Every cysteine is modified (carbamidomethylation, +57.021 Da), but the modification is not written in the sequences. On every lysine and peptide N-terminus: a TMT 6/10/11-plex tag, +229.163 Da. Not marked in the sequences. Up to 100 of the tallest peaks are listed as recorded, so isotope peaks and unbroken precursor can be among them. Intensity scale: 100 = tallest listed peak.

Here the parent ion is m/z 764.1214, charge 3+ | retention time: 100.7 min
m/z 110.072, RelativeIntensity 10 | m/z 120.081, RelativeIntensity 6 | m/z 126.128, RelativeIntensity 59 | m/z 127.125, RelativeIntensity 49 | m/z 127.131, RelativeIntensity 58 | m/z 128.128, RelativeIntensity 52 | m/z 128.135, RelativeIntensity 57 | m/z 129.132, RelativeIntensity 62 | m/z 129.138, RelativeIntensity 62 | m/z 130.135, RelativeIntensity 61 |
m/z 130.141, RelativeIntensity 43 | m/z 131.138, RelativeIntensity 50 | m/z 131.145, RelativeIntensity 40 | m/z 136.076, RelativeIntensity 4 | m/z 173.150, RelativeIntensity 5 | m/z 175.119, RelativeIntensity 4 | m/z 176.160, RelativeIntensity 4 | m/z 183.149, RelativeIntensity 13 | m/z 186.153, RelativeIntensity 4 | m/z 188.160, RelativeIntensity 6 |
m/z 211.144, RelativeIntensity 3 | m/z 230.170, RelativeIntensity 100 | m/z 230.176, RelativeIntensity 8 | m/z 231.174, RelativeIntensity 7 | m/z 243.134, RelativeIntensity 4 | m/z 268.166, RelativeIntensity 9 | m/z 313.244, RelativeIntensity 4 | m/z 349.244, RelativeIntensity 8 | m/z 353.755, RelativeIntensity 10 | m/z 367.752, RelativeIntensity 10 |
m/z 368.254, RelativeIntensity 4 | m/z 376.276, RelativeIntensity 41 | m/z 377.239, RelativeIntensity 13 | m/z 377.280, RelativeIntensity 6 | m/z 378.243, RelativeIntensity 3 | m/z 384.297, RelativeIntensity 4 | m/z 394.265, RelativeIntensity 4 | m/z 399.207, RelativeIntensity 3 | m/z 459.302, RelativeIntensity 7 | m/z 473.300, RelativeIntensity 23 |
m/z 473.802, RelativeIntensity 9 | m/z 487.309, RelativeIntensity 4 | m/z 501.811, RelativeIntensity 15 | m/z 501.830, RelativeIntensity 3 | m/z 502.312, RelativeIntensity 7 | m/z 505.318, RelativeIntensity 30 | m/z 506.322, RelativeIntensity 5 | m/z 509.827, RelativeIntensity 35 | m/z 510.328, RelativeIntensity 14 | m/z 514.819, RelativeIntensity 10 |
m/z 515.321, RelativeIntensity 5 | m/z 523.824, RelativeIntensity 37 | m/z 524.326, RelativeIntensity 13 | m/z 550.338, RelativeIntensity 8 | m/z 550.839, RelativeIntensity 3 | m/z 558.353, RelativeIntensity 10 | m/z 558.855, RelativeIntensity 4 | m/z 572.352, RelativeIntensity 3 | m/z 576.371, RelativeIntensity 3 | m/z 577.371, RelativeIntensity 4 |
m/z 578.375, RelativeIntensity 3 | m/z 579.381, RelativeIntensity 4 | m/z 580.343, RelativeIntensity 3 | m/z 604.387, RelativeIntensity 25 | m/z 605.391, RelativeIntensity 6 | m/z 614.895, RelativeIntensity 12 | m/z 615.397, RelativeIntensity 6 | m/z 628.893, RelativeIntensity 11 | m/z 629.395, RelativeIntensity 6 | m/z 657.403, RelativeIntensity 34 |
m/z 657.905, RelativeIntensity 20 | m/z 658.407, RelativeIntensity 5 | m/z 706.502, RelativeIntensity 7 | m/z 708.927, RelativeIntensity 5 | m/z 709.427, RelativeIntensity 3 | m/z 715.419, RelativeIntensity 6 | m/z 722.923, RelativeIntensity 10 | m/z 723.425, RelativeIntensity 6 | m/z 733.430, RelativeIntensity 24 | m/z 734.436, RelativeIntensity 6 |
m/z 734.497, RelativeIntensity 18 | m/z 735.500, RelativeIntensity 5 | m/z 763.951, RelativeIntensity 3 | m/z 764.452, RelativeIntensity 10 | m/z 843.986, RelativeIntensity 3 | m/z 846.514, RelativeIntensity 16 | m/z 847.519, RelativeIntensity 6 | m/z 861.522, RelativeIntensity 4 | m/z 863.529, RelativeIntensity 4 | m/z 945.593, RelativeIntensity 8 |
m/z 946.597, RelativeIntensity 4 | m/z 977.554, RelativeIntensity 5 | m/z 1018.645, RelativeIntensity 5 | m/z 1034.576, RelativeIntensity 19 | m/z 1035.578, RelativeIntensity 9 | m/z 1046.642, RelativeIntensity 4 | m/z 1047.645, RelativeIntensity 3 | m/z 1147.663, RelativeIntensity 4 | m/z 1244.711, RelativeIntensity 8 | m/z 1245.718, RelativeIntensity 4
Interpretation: FKPNTPIGMLEVEK [high]
Mods: only the fixed ones
Precursor mass error: +2.1 ppm
Bond coverage: 12 of 13
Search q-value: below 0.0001
Precursor neutral mass: 2289.342 Da
Order not fixed by the main ion series: P3-N4
Annotated peaks: y1 376.276 | y2 505.318 | y3 604.387 | y4 733.430 | y5 846.514 | y6 977.554 | y7 1034.576 | y8 1147.663 | y9 1244.711 | b1 377.239 | b2 734.497 | b2^2+ 367.752 | b4 945.593 | b4^2+ 473.300 | b5 1046.642 | b5^2+ 523.824 | b6^2+ 572.352 | b7^2+ 628.893 | b8^2+ 657.403 | b9^2+ 722.923 | b11^2+ 843.986 | y2-H2O 487.309 | y4-H2O 715.419 | b5-H2O^2+ 514.819 | a1 349.244 | a2 706.502 | a5 1018.645 | int PI-CO 183.149 | int PI 211.144 | int LE 243.134 | int PIG 268.166 | int PIGM 399.207 | imm(F) 120.081 | whole tag 230.170 | reporter 126.128 | reporter 127.125 | reporter 127.131 | reporter 128.128 | reporter 128.135 | reporter 129.132 | reporter 129.138 | reporter 130.135 | reporter 130.141 | reporter 131.138 | reporter 131.145 | whole tag isotope 231.174 | b2^2+ isotope 368.254 | y1 isotope 377.280 | b1 isotope 378.243 | b4^2+ isotope 473.802 | y2 isotope 506.322 | b5-H2O^2+ isotope 515.321 | b5^2+ isotope 524.326 | y3 isotope 605.391 | b7^2+ isotope 629.395 | b8^2+ isotope 657.905 | b8^2+ 2nd isotope 658.407 | b9^2+ isotope 723.425 | y4 isotope 734.436 | b2 isotope 735.500 | y5 isotope 847.519 | b4 isotope 946.597 | y7 isotope 1035.578 | b5 isotope 1047.645 | y9 isotope 1245.718

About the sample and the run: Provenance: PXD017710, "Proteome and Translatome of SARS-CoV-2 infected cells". The sample was sourced from Homo sapiens. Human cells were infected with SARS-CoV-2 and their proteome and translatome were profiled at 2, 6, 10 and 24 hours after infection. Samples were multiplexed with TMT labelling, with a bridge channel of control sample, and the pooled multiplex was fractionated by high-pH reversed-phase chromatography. The digest was prepared with trypsin. MS/MS on Q Exactive HF, fragmentation by HCD.